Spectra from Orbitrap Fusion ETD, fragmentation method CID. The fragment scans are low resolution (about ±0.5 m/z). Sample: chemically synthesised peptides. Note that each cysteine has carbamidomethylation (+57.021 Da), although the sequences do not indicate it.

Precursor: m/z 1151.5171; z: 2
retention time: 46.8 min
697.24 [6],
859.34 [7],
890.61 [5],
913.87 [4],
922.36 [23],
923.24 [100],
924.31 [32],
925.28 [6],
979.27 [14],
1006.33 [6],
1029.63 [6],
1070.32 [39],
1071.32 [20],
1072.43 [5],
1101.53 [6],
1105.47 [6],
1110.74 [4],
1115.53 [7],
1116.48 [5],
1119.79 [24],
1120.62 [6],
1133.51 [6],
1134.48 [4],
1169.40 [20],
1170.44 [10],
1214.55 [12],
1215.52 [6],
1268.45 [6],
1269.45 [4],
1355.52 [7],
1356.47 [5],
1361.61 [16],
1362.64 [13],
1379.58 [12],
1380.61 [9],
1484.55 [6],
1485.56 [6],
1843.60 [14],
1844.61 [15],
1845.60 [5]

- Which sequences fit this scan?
  MLTLPFDESVVM(ox)PESQM(ox)CR, 99%

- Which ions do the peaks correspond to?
  y5 at 697.24; y15++ at 922.36; y7 at 923.24; y7 isotope at 924.31; y16++ at 979.27; a9 at 1006.33; y17++ at 1029.63; y8 at 1070.32; y8 isotope at 1071.32; a10 at 1105.47; b10-H2O at 1115.53; b10 at 1133.51; b10 isotope at 1134.48; y9 at 1169.40; y9 isotope at 1170.44; b11-H2O at 1214.55; b11-H2O isotope at 1215.52; y10 at 1268.45; y10 isotope at 1269.45; y11 at 1355.52; y11 isotope at 1356.47; b12-H2O at 1361.61; b12-H2O isotope at 1362.64; b12 at 1379.58; b12 isotope at 1380.61; y12 at 1484.55; y12 isotope at 1485.56; y15 at 1843.60; y15 isotope at 1844.61